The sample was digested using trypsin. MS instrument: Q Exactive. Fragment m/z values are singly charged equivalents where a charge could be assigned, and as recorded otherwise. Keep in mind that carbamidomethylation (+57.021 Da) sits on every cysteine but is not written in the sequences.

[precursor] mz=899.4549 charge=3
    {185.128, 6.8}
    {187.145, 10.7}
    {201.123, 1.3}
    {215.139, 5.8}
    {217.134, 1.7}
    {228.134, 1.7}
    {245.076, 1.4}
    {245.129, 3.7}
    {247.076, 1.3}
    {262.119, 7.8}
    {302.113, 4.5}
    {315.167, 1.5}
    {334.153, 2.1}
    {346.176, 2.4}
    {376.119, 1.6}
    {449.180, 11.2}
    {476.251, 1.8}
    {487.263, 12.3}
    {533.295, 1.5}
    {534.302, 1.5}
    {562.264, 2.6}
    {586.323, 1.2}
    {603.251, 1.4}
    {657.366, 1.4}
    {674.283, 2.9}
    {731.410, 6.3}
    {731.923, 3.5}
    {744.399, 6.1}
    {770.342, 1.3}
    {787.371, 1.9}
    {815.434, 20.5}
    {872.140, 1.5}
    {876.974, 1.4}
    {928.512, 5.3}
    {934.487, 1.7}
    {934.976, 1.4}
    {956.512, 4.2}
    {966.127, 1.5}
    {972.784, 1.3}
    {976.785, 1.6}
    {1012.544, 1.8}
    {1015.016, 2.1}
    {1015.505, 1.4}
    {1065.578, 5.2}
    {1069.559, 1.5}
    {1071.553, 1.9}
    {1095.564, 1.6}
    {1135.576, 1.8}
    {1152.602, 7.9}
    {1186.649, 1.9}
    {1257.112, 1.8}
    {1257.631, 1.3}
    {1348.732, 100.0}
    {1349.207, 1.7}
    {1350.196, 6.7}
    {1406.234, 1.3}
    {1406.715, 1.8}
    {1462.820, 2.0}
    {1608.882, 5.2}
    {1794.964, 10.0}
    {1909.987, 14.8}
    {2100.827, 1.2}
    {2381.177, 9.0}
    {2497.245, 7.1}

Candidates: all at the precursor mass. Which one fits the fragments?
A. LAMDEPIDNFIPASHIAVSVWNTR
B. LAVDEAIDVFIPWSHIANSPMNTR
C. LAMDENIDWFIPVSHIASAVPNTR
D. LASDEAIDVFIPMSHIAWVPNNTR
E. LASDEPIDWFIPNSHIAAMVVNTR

C, sequence LAMDENIDWFIPVSHIASAVPNTR.

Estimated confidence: 0.99
Fragment ions: 185.128 -> b2+, 228.134 -> internal NI, 245.076 -> internal DE, 247.076 -> internal MD, 302.113 -> internal DW, 334.153 -> internal WF, 376.119 -> internal MDE, 449.180 -> internal DWF, 487.263 -> y4+, 533.295 -> y10++, 534.302 -> internal PVSHI, 562.264 -> internal IDWF, 586.323 -> y5+, 657.366 -> y6+, 674.283 -> b6+, 731.410 -> y14++, 744.399 -> y7+, 770.342 -> b7-NH3+, 787.371 -> b7+, 815.434 -> y8+, 928.512 -> y9+, 1065.578 -> y10+, 1135.576 -> y11-NH3+, 1152.602 -> y11+, 1348.732 -> y13+, 1608.882 -> y15+, 1794.964 -> y16+, 1909.987 -> y17+, 2381.177 -> y21+